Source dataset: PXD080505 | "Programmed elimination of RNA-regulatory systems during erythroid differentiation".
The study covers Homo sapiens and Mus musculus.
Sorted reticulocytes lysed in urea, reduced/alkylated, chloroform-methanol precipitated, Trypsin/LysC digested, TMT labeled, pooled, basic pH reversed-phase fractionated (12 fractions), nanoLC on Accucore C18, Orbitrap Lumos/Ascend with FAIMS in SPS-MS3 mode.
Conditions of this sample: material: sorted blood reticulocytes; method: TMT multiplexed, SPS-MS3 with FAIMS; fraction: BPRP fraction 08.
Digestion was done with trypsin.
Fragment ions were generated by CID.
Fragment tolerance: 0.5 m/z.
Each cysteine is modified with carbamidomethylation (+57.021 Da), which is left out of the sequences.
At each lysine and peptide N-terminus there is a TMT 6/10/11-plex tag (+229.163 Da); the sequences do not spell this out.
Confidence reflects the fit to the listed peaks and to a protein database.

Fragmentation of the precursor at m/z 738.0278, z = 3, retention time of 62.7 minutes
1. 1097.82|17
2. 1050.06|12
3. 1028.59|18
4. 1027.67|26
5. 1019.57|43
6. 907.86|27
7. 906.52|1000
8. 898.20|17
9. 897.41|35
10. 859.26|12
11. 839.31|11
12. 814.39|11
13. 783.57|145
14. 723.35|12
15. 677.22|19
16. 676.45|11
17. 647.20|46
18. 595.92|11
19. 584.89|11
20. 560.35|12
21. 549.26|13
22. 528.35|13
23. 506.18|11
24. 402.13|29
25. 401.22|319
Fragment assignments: -
Top hit: no confident match
Neutral mass: 2211.062 Da